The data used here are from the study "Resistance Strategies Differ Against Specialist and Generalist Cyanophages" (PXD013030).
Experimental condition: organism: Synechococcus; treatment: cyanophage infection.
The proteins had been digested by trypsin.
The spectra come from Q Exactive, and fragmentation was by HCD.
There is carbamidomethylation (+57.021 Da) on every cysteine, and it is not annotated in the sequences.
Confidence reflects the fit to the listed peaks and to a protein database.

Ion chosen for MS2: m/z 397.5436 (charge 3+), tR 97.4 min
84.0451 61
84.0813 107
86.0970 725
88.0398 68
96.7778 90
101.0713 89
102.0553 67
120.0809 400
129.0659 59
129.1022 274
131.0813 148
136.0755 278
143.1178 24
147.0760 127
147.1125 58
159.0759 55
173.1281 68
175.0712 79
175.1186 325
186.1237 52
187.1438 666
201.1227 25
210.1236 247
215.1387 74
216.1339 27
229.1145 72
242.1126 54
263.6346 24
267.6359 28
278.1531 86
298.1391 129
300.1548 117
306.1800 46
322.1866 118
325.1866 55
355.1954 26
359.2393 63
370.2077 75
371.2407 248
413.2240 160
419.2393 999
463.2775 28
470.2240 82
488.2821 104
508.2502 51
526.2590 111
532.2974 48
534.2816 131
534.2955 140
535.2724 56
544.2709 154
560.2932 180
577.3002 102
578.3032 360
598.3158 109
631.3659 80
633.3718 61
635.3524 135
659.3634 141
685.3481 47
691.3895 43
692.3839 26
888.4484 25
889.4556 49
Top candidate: SSKPGSIDPFR (prob. 0.99)
Mods: none
Calculated monoisotopic mass: 1189.6091 Da
Precursor mass error: -0.1 ppm
Share of listed intensity explained: 43%
Fragment annotation: 419.2393 is y3, 86.0970 is immonium L/I, 120.0809 is immonium F, 175.1186 is y1, 210.1236 is y3^2, 544.2709 is b6, 147.0760 is a2, 322.1866 is y2, 526.2590 is b6-H2O, 84.0813 is immonium K-NH3, 470.2240 is int. PGSID, 175.0712 is b2, 370.2077 is int. SKPG, 88.0398 is immonium D, 242.1126 is int. PGS, 267.6359 is y4^2, 355.1954 is int. PGSI, 888.4484 is y8, 263.6346 is b6-H2O^2